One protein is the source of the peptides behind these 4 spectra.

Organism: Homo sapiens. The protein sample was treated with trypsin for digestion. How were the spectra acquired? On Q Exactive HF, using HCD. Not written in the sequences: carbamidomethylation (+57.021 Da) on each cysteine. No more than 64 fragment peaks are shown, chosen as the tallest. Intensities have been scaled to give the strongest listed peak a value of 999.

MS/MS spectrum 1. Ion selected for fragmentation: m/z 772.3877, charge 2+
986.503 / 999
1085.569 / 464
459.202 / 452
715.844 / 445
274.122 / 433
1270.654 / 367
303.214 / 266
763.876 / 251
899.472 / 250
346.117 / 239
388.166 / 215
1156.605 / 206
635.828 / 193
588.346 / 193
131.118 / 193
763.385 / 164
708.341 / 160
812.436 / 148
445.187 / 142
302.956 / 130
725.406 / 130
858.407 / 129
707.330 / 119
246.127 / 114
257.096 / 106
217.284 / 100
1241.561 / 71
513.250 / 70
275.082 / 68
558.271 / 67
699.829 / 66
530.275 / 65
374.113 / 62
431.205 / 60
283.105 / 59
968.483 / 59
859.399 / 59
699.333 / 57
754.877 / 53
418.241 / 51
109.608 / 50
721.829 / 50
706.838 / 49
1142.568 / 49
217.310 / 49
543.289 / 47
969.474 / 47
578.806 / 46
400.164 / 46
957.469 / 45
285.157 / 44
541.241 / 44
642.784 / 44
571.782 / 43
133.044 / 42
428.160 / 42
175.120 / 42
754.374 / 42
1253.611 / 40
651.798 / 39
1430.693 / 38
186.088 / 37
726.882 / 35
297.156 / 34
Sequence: ICNAVSSSHGLDRK - secure
Fragment assignments:
986.503 / 999 y_9
1085.569 / 464 y_10
459.202 / 452 b_4
715.844 / 445 y_13²⁺
274.122 / 433 b_2
1270.654 / 367 y_12
303.214 / 266 y_2
763.876 / 251 p-NH3²⁺
899.472 / 250 y_8
346.117 / 239 internal-CNA
388.166 / 215 b_3
1156.605 / 206 y_11
635.828 / 193 y_12²⁺
588.346 / 193 y_5
131.118 / 193 ?
763.385 / 164 p-H2O²⁺
708.341 / 160 ?
812.436 / 148 y_7
445.187 / 142 internal-CNAV
302.956 / 130 ?
725.406 / 130 y_6
858.407 / 129 ?
707.330 / 119 y_13-NH3²⁺
246.127 / 114 a_2
257.096 / 106 ?
217.284 / 100 ?
1241.561 / 71 b_12
513.250 / 70 ?
275.082 / 68 internal-CN
558.271 / 67 b_5
699.829 / 66 b_13²⁺ isotope
530.275 / 65 a_5
374.113 / 62 ?
431.205 / 60 a_4
283.105 / 59 ?
968.483 / 59 y_9-H2O
859.399 / 59 ?
699.333 / 57 b_13²⁺
754.877 / 53 ?
418.241 / 51 y_3
109.608 / 50 ?
721.829 / 50 ?
706.838 / 49 y_13-H2O²⁺
1142.568 / 49 ?
217.310 / 49 ?
543.289 / 47 y_10²⁺
969.474 / 47 y_9-NH3
578.806 / 46 y_11²⁺
400.164 / 46 ?
957.469 / 45 ?
285.157 / 44 internal-NAV
541.241 / 44 b_5-NH3
642.784 / 44 ?
571.782 / 43 ?
133.044 / 42 imm C(cam)
428.160 / 42 ?
175.120 / 42 ?
754.374 / 42 ?
1253.611 / 40 ?
651.798 / 39 ?
1430.693 / 38 y_13
186.088 / 37 internal-NA
726.882 / 35 ?
297.156 / 34 ?

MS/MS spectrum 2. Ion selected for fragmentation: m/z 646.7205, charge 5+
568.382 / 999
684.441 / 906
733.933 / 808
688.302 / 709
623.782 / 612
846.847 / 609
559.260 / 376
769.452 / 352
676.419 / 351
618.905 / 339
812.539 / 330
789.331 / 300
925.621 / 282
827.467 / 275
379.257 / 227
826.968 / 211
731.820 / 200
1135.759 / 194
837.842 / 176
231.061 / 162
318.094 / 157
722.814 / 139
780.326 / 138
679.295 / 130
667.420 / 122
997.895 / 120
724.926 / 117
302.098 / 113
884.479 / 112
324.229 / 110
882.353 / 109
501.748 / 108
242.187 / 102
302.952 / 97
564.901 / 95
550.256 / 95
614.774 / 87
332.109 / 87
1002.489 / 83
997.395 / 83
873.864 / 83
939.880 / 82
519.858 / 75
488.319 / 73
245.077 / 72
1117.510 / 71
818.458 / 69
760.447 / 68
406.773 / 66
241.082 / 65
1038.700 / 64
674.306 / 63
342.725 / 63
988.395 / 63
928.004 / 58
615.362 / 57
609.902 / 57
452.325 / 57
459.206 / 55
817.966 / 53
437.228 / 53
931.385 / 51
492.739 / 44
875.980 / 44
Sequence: RKSKDEEEDEESDDADDTPILKPVSLLR - secure
Fragment assignments:
568.382 / 999 y_10²⁺
684.441 / 906 y_6
733.933 / 808 y_13²⁺
688.302 / 709 b_11²⁺
623.782 / 612 b_10²⁺
846.847 / 609 b_14²⁺
559.260 / 376 b_9²⁺
769.452 / 352 y_14²⁺
676.419 / 351 y_12²⁺
618.905 / 339 y_11²⁺
812.539 / 330 y_7
789.331 / 300 b_13²⁺
925.621 / 282 y_8
827.467 / 275 y_15²⁺ isotope
379.257 / 227 y_10³⁺
826.968 / 211 y_15²⁺
731.820 / 200 b_12²⁺
1135.759 / 194 y_10
837.842 / 176 b_14-H2O²⁺
231.061 / 162 internal-DD
318.094 / 157 internal-SDD
722.814 / 139 b_12-H2O²⁺
780.326 / 138 b_13-H2O²⁺
679.295 / 130 b_11-H2O²⁺
667.420 / 122 y_6-NH3
997.895 / 120 b_17²⁺ isotope
724.926 / 117 y_13-H2O²⁺
302.098 / 113 internal-DDA
884.479 / 112 y_16²⁺
324.229 / 110 internal-PIL
882.353 / 109 ?
501.748 / 108 b_8²⁺
242.187 / 102 internal-LK
302.952 / 97 ?
564.901 / 95 b_14³⁺
550.256 / 95 b_9-H2O²⁺
614.774 / 87 b_10-H2O²⁺
332.109 / 87 internal-ESD
1002.489 / 83 b_8
997.395 / 83 b_17²⁺
873.864 / 83 ?
939.880 / 82 b_16²⁺
519.858 / 75 y_9²⁺
488.319 / 73 y_4
245.077 / 72 internal-DE
1117.510 / 71 b_9
818.458 / 69 y_15-NH3²⁺
760.447 / 68 y_14-H2O²⁺
406.773 / 66 y_7²⁺
241.082 / 65 ?
1038.700 / 64 y_9
674.306 / 63 ?
342.725 / 63 y_6²⁺
988.395 / 63 b_17-H2O²⁺
928.004 / 58 y_17²⁺
615.362 / 57 b_5
609.902 / 57 y_11-H2O²⁺
452.325 / 57 internal-PILK
459.206 / 55 b_11³⁺
817.966 / 53 y_15-H2O²⁺
437.228 / 53 b_7²⁺
931.385 / 51 ?
492.739 / 44 b_8-H2O²⁺
875.980 / 44 ?

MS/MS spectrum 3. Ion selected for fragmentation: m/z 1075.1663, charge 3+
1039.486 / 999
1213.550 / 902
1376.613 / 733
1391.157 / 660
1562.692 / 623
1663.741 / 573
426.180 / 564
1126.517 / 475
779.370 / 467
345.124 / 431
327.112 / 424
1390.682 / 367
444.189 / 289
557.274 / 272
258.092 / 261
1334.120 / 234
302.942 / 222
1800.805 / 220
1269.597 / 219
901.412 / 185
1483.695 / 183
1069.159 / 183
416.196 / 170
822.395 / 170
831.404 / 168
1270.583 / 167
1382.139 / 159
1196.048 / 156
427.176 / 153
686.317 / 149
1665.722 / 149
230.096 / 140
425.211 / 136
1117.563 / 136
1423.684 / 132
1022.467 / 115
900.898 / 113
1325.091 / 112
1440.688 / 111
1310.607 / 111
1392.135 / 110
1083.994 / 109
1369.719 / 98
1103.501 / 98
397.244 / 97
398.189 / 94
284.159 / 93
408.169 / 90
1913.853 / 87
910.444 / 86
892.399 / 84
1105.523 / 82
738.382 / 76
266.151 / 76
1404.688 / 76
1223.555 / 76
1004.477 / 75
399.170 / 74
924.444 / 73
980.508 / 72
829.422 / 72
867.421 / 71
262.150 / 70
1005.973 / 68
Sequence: CPSVIEFGKYEIHTWYSSPYPQEYSR - secure
Fragment assignments:
1039.486 / 999 y_8
1213.550 / 902 y_10
1376.613 / 733 y_11
1391.157 / 660 b_23-H2O²⁺
1562.692 / 623 y_12
1663.741 / 573 y_13
426.180 / 564 b_4-H2O
1126.517 / 475 y_9
779.370 / 467 y_6
345.124 / 431 b_3
327.112 / 424 b_3-H2O
1390.682 / 367 ?
444.189 / 289 b_4
557.274 / 272 b_5
258.092 / 261 b_2
1334.120 / 234 y_21²⁺
302.942 / 222 ?
1800.805 / 220 y_14
1269.597 / 219 y_20²⁺
901.412 / 185 ?
1483.695 / 183 y_24²⁺
1069.159 / 183 p-H2O³⁺
416.196 / 170 a_4
822.395 / 170 b_14-H2O²⁺
831.404 / 168 b_14²⁺
1270.583 / 167 ?
1382.139 / 159 y_22-NH3²⁺
1196.048 / 156 y_19²⁺
427.176 / 153 ?
686.317 / 149 b_6
1665.722 / 149 ?
230.096 / 140 a_2
425.211 / 136 y_3
1117.563 / 136 ?
1423.684 / 132 b_12
1022.467 / 115 y_8-NH3
900.898 / 113 y_14²⁺
1325.091 / 112 y_21-H2O²⁺
1440.688 / 111 ?
1310.607 / 111 b_11
1392.135 / 110 ?
1083.994 / 109 b_18-H2O²⁺
1369.719 / 98 ?
1103.501 / 98 y_17²⁺
397.244 / 97 internal-PSVI
398.189 / 94 ?
284.159 / 93 internal-PSV
408.169 / 90 ?
1913.853 / 87 y_15
910.444 / 86 ?
892.399 / 84 y_14-NH3²⁺
1105.523 / 82 ?
738.382 / 76 ?
266.151 / 76 internal-PSV-H2O
1404.688 / 76 ?
1223.555 / 76 ?
1004.477 / 75 ?
399.170 / 74 ?
924.444 / 73 b_15²⁺
980.508 / 72 ?
829.422 / 72 ?
867.421 / 71 ?
262.150 / 70 y_2
1005.973 / 68 b_16²⁺

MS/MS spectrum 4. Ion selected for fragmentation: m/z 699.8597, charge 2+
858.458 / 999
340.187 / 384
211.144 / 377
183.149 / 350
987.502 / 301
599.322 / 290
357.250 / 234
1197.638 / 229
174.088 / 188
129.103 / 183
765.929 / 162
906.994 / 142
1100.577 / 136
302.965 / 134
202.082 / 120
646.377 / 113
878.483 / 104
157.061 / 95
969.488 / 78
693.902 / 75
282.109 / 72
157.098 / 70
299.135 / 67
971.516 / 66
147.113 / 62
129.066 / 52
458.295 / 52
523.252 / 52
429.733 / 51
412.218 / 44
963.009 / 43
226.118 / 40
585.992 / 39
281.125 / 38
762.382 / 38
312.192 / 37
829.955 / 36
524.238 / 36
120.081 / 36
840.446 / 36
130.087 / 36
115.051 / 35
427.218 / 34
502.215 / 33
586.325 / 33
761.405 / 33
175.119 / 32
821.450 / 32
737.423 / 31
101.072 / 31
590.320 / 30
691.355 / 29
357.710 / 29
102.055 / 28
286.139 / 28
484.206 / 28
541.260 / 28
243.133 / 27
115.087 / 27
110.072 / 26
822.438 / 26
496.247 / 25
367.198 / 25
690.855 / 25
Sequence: NSPLEPDTSTPLK - secure
Fragment assignments:
858.458 / 999 y_8
340.187 / 384 internal-PLE
211.144 / 377 internal-PL
183.149 / 350 internal-PL-CO
987.502 / 301 y_9
599.322 / 290 y_11²⁺
357.250 / 234 y_3
1197.638 / 229 y_11
174.088 / 188 a_2
129.103 / 183 y_1-H2O
765.929 / 162 ?
906.994 / 142 ?
1100.577 / 136 y_10
302.965 / 134 ?
202.082 / 120 b_2
646.377 / 113 y_6
878.483 / 104 ?
157.061 / 95 ?
969.488 / 78 y_9-H2O
693.902 / 75 ?
282.109 / 72 b_3-NH3
157.098 / 70 ?
299.135 / 67 b_3
971.516 / 66 ?
147.113 / 62 y_1
129.066 / 52 ?
458.295 / 52 y_4
523.252 / 52 b_5-H2O
429.733 / 51 y_8²⁺
412.218 / 44 b_4
963.009 / 43 ?
226.118 / 40 ?
585.992 / 39 ?
281.125 / 38 b_3-H2O
762.382 / 38 ?
312.192 / 37 internal-TPL
829.955 / 36 ?
524.238 / 36 b_5-NH3
120.081 / 36 ?
840.446 / 36 y_8-H2O
130.087 / 36 y_1-NH3
115.051 / 35 ?
427.218 / 34 internal-SPLE
502.215 / 33 internal-PDTST
586.325 / 33 ?
761.405 / 33 y_7
175.119 / 32 ?
821.450 / 32 ?
737.423 / 31 ?
101.072 / 31 ?
590.320 / 30 y_11-H2O²⁺
691.355 / 29 p-H2O²⁺ isotope
357.710 / 29 ?
102.055 / 28 imm E
286.139 / 28 internal-STP
484.206 / 28 ?
541.260 / 28 b_5
243.133 / 27 internal-LE
115.087 / 27 ?
110.072 / 26 ?
822.438 / 26 ?
496.247 / 25 ?
367.198 / 25 ?
690.855 / 25 p-H2O²⁺

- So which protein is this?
  Histone acetyltransferase KAT6A (KAT6A, Q92794).